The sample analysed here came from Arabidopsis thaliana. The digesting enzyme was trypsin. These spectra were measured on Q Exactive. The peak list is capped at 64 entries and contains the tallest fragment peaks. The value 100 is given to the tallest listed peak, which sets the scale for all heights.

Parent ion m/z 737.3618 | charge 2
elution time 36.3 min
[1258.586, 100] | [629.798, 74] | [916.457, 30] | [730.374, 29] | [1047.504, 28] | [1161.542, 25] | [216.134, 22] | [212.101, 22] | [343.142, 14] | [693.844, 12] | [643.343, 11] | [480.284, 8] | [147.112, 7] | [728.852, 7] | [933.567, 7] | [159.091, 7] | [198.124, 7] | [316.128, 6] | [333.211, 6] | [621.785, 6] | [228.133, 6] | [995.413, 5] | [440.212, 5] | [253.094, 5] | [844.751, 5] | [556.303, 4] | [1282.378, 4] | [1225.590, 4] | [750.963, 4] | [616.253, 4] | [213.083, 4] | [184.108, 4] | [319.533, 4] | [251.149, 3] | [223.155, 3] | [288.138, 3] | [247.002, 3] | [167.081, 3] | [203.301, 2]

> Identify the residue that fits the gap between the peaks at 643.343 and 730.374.
Peak-to-peak difference 87.031; matches serine (S), residue mass 87.032.

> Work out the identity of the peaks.
y1 +K at 147.112; y3 +SV at 333.211; y4 +F at 480.284; y5 +Y at 643.343; y6 +S at 730.374; y7 +W at 916.457; y8 +M at 1047.504; y9 +N at 1161.542; y10 +P at 1258.586; y10 2+ at 629.798; y11 2+ +K at 693.844; b2 +SK at 216.134; b2-H2O at 198.124; parent-NH3 2+ at 728.852; int. PN-CO at 184.108; int. PN at 212.101; int. PNM at 343.142; int. PNMWS at 616.253; Imm-W at 159.091

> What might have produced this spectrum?
  SKPNMWSYFSVK	almost certain

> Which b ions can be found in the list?
b2.

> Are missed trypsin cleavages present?
The peptide contains none.